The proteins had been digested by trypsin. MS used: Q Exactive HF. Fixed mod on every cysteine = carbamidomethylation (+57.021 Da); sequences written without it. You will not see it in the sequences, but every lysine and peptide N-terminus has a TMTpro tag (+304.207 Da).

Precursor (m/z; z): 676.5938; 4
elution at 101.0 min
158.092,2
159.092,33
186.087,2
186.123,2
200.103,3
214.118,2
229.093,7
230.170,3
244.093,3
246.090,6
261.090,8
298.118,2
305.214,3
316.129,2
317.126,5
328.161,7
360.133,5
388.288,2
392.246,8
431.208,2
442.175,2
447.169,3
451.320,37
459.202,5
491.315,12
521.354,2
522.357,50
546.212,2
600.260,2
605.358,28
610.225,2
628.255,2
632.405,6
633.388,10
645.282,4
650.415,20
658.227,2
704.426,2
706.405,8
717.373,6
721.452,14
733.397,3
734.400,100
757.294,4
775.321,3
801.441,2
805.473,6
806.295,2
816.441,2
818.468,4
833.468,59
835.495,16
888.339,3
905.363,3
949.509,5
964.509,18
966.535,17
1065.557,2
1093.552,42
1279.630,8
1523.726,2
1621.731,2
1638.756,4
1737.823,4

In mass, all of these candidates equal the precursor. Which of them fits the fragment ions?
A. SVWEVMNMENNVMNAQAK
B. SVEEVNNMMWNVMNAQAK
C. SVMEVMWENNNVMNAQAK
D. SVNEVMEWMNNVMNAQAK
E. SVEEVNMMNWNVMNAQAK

D

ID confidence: 99%
Assignments: internal NA-CO (158.092), imm W (159.092), internal NA (186.087), internal VN-CO (186.123), internal AQ (200.103), internal VN (214.118), internal NN (229.093), internal NE (244.093), internal MN (246.090), internal ME (261.090), internal EW-H2O (298.118), intact tag (305.214), internal EW (316.129), internal MNA (317.126), internal NNV (328.161), internal MNN (360.133), b1 (392.246), internal MEW (447.169), y1 (451.320), internal MNNV (459.202), b2 (491.315), y2 (522.357), internal WMNN (546.212), b3 (605.358), y3-H2O (632.405), y3-NH3 (633.388), y3 (650.415), y4-NH3 (704.426), a4 (706.405), b4-NH3 (717.373), y4 (721.452), b4 (734.400), a5 (805.473), b5-NH3 (816.441), y5-NH3 (818.468), b5 (833.468), y5 (835.495), y6-NH3 (949.509), b6 (964.509), y6 (966.535), a7 (1065.557), b7 (1093.552), b8 (1279.630), b11-NH3 (1621.731), b11 (1638.756), b12 (1737.823)